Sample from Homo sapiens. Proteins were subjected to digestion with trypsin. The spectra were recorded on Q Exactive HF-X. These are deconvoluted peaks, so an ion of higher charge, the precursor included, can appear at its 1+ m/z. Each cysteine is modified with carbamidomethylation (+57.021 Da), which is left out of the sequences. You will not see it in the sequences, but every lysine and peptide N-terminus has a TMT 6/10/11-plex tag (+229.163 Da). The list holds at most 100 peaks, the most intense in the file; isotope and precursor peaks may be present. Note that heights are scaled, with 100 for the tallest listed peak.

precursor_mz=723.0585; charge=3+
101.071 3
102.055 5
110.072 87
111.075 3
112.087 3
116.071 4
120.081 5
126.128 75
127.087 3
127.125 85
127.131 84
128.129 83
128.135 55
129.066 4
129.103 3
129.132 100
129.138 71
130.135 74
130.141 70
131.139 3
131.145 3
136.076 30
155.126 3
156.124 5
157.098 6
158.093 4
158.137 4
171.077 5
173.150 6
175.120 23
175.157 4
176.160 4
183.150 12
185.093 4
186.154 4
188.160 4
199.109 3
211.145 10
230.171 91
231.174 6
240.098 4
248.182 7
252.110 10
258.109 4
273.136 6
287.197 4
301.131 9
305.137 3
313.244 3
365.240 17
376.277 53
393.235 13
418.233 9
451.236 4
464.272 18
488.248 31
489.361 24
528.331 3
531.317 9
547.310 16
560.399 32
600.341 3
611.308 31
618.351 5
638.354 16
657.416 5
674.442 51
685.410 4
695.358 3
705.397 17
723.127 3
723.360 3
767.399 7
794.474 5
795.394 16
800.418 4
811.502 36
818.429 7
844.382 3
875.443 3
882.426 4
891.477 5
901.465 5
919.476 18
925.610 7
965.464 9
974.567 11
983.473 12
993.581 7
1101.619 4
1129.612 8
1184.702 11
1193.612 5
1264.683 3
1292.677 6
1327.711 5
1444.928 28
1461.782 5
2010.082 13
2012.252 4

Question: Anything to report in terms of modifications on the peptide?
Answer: Yes, oxidation on M3.

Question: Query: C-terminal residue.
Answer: K = lysine.

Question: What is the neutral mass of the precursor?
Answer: 2166.154 Da, which is the difference m/z − 1.00728 multiplied by 3.

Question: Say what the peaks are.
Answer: 376.277 y1, 489.361 y2, 560.399 y3, 674.442 y4, 811.502 y5, 974.567 y6, 1184.702 y8, 393.235 b1, 464.272 b2, 611.308 b3, 795.394 b5, 882.426 b6, 983.473 b7, 1193.612 b9, 657.416 y4-NH3, 794.474 y5-NH3, 547.310 b3-CH4SO, 818.429 b6-CH4SO, 919.476 b7-CH4SO, 965.464 b7-H2O, 1129.612 b9-CH4SO, 1292.677 b10-CH4SO, 365.240 a1, 767.399 a5, 157.098 int(PS-CO), 183.150 int(PL-CO), 185.093 int(PS), 199.109 int(TP), 211.145 int(PL), 252.110 int(HN), 273.136 int(YH-CO), 301.131 int(YH), 110.072 imm(H), 136.076 imm(Y), 230.171 whole tag, 126.128 tag reporter, 127.125 tag reporter, 127.131 tag reporter, 128.129 tag reporter, 128.135 tag reporter, 129.132 tag reporter, 129.138 tag reporter, 130.135 tag reporter, 130.141 tag reporter, 131.139 tag reporter, 131.145 tag reporter, 111.075 imm(H) M+1, 231.174 whole tag M+1

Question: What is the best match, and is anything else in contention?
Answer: YAM[+15.9949]PSSTPLYHNAIK 0.99